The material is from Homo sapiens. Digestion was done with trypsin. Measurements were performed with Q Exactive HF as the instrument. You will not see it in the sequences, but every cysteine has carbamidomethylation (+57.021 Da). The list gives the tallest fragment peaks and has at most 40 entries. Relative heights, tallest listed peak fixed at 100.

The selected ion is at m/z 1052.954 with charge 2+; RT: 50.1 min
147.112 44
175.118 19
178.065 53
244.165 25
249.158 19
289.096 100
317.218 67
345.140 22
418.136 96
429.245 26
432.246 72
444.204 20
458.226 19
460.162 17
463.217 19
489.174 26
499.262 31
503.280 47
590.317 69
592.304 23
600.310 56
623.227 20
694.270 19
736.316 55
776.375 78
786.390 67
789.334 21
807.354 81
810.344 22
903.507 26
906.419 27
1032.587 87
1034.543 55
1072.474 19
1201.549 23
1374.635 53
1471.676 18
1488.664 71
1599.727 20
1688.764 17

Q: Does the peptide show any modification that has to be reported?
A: No, none.

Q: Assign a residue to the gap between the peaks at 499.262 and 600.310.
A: The peaks are 101.048 apart, matching threonine (T) with residue mass 101.048.

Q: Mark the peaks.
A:
147.112,y1
289.096,b2
418.136,b3
489.174,b4
499.262,y4
600.310,y5
736.316,y13-NH3^2
786.390,y6
1374.635,y12
1488.664,y13

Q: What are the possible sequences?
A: CQEAQNGSESEVWTHQSK
ID confidence: 99%
Alternatives: none in contention

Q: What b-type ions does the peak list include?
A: b2, b3 and b4.

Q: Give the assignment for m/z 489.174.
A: m/z 489.174 represents b4, namely the first 4 residues (CQEA), charge 1+.

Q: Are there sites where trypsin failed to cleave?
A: No missed sites.